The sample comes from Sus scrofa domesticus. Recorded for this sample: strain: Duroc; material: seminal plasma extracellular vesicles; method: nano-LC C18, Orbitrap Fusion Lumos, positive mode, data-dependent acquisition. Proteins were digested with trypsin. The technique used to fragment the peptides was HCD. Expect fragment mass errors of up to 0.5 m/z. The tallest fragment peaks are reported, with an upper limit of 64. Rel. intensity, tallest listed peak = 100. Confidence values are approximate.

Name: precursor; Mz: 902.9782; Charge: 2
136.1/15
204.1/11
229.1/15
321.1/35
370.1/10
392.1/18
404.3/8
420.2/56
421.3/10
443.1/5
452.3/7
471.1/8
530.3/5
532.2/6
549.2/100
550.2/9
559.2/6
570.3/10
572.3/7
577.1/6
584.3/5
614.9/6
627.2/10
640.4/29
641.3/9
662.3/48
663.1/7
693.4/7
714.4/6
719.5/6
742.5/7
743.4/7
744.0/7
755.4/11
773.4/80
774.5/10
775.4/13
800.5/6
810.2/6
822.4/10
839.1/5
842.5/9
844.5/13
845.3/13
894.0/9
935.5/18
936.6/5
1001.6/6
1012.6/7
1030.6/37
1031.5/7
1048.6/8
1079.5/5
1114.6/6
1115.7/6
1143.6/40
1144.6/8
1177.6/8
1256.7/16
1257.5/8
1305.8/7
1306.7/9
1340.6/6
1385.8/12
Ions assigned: 204.1 y2, 404.3 y4, 532.2 y5, 773.4 y8, 844.5 y9, 1030.6 y11, 1143.6 y12, 572.3 y12^2+, 1256.7 y13, 1385.8 y14, 693.4 y14^2+, 321.1 b2, 420.2 b3, 549.2 b4, 662.3 b5, 775.4 b6, 755.4 y8-18, 1012.6 y11-18, 392.1 a3, 894.0 parent-18^2+, 136.1 Y immonium, 421.3 b3 iso1, 550.2 b4 iso1, 663.1 b5 iso1, 774.5 y8 iso1, 1031.5 y11 iso1, 1144.6 y12 iso1, 1257.5 y13 iso1
Sequence: (+27.99)-EYVEILEGAPGSKSLGK (highly likely, 90%)
Elemental formula: C80H129N19O28
Calculated mass: 1803.9254 Da
Mass error: +9.1 ppm
Share of listed intensity explained: 67%
Bonds covered: 10 of 16
Order not shown by the fragments: E1-Y2, E7-G8, P10-S12, S14-L15, G16-K17